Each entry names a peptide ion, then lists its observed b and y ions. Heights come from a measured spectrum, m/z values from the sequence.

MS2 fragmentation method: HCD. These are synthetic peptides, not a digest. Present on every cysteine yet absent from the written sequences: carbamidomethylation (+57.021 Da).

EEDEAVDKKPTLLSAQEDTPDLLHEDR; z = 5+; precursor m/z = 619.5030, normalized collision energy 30
1) 175.119 = 21 = y(1)
2) 259.092 = 6 = b(2)
3) 278.627 = 9 = y(4)++
4) 290.146 = 15 = y(2)
5) 332.170 = 13 = y(8)+++
6) 365.852 = 3 = y(9)+++
7) 374.119 = 2 = b(3)
8) 391.711 = 10 = y(6)++
9) 419.188 = 17 = y(3)
10) 449.225 = 11 = y(7)++
11) 497.751 = 100 = y(8)++
12) 503.162 = 2 = b(4)
13) 548.275 = 32 = y(9)++
14) 574.199 = 7 = b(5)
15) 605.789 = 27 = y(10)++
16) 669.331 = 32 = y(5)
17) 670.310 = 31 = y(11)++
18) 678.338 = 3 = b(12)++
19) 734.880 = 3 = b(13)++
20) 769.404 = 6 = y(20)+++
21) 778.396 = 3 = b(14)++
22) 782.416 = 17 = y(6)
23) 813.915 = 10 = b(15)++
24) 897.442 = 16 = y(7)
25) 994.495 = 40 = y(8)

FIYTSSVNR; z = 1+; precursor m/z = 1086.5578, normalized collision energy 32
1) 175.119 = 100 = y(1)
2) 261.160 = 56 = b(2)
3) 289.162 = 17 = y(2)
4) 388.230 = 18 = y(3)
5) 424.223 = 40 = b(3)
6) 475.262 = 19 = y(4)
7) 525.271 = 29 = b(4)
8) 562.294 = 18 = y(5)
9) 826.405 = 12 = y(7)

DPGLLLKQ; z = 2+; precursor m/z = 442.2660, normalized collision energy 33
1) 147.076 = 81 = y(1)
2) 213.087 = 64 = b(2)
3) 251.173 = 1 = y(4)++
4) 270.108 = 94 = b(3)
5) 275.171 = 100 = y(2)
6) 307.715 = 1 = y(5)++
7) 336.226 = 1 = y(6)++
8) 369.231 = 1 = b(7)++
9) 383.193 = 26 = b(4)
10) 384.753 = 58 = y(7)++
11) 388.255 = 42 = y(3)
12) 496.277 = 18 = b(5)
13) 501.340 = 29 = y(4)
14) 609.361 = 6 = b(6)
15) 614.424 = 8 = y(5)
16) 671.445 = 25 = y(6)
17) 737.456 = 1 = b(7)
18) 768.498 = 1 = y(7)

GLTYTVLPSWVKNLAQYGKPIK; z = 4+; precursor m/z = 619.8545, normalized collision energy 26
1) 147.113 = 3 = y(1)
2) 171.113 = 15 = b(2)
3) 272.160 = 19 = b(3)
4) 357.250 = 3 = y(3)
5) 417.248 = 3 = y(7)++
6) 435.224 = 1 = b(4)
7) 536.271 = 3 = b(5)
8) 542.366 = 5 = y(5)
9) 576.998 = 54 = y(15)+++
10) 614.693 = 44 = y(16)+++
11) 630.377 = 5 = y(11)++
12) 635.340 = 2 = b(6)
13) 647.716 = 18 = y(17)+++
14) 679.911 = 3 = y(12)++
15) 681.398 = 51 = y(18)+++
16) 705.429 = 6 = y(6)
17) 735.753 = 23 = y(19)+++
18) 769.435 = 11 = y(20)+++
19) 772.951 = 5 = y(13)++
20) 786.943 = 11 = b(14)++
21) 816.467 = 10 = y(14)++
22) 833.488 = 5 = y(7)
23) 864.993 = 100 = y(15)++
24) 904.525 = 2 = y(8)
25) 921.535 = 33 = y(16)++
26) 971.070 = 17 = y(17)++
27) 1021.594 = 23 = y(18)++

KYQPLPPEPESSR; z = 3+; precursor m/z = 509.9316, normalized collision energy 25
1) 175.119 = 1 = y(1)
2) 259.142 = 3 = b(4)++
3) 262.151 = 1 = y(2)
4) 288.143 = 66 = y(5)++
5) 292.166 = 1 = b(2)
6) 315.684 = 14 = b(5)++
7) 349.183 = 6 = y(3)
8) 364.211 = 24 = b(6)++
9) 401.190 = 6 = y(7)++
10) 412.737 = 6 = b(7)++
11) 420.224 = 20 = b(3)
12) 449.717 = 100 = y(8)++
13) 477.258 = 2 = b(8)++
14) 478.226 = 6 = y(4)
15) 506.259 = 1 = y(9)++
16) 517.277 = 21 = b(4)
17) 554.785 = 1 = y(10)++
18) 575.278 = 90 = y(5)
19) 630.361 = 87 = b(5)
20) 704.321 = 6 = y(6)
21) 727.414 = 6 = b(6)
22) 801.374 = 35 = y(7)
23) 898.427 = 23 = y(8)
24) 953.509 = 17 = b(8)

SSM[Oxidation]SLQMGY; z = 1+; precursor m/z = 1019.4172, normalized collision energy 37
1) 175.071 = 22 = b(2)
2) 182.081 = 47 = y(1)
3) 239.103 = 89 = y(2)
4) 322.107 = 100 = b(3)
5) 370.143 = 14 = y(3)
6) 409.139 = 88 = b(4)
7) 522.223 = 14 = b(5)

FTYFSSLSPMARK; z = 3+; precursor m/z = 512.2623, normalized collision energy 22
1) 147.113 = 2 = y(1)
2) 249.123 = 21 = b(2)
3) 301.676 = 6 = y(5)++
4) 345.192 = 4 = y(6)++
5) 374.251 = 1 = y(3)
6) 401.734 = 1 = y(7)++
7) 412.187 = 1 = b(3)
8) 445.250 = 2 = y(8)++
9) 488.766 = 12 = y(9)++
10) 505.292 = 1 = y(4)
11) 559.255 = 1 = b(4)
12) 562.300 = 23 = y(10)++
13) 602.344 = 10 = y(5)
14) 643.832 = 100 = y(11)++
15) 689.376 = 5 = y(6)
16) 694.356 = 28 = y(12)++
17) 733.319 = 1 = b(6)
18) 802.460 = 1 = y(7)
19) 846.403 = 1 = b(7)
20) 889.492 = 1 = y(8)
21) 976.524 = 2 = y(9)

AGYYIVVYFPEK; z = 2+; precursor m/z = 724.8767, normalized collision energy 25
1) 129.066 = 1 = b(2)
2) 147.113 = 3 = y(1)
3) 276.155 = 1 = y(2)
4) 292.129 = 33 = b(3)
5) 373.208 = 36 = y(3)
6) 455.193 = 29 = b(4)
7) 520.277 = 29 = y(4)
8) 568.277 = 22 = b(5)
9) 579.316 = 1 = y(9)++
10) 660.847 = 1 = y(10)++
11) 667.345 = 16 = b(6)
12) 683.340 = 32 = y(5)
13) 766.413 = 7 = b(7)
14) 782.408 = 51 = y(6)
15) 881.477 = 100 = y(7)
16) 929.477 = 4 = b(8)
17) 994.561 = 54 = y(8)
18) 1076.545 = 2 = b(9)
19) 1157.624 = 27 = y(9)
20) 1320.688 = 1 = y(10)
21) 1377.709 = 2 = y(11)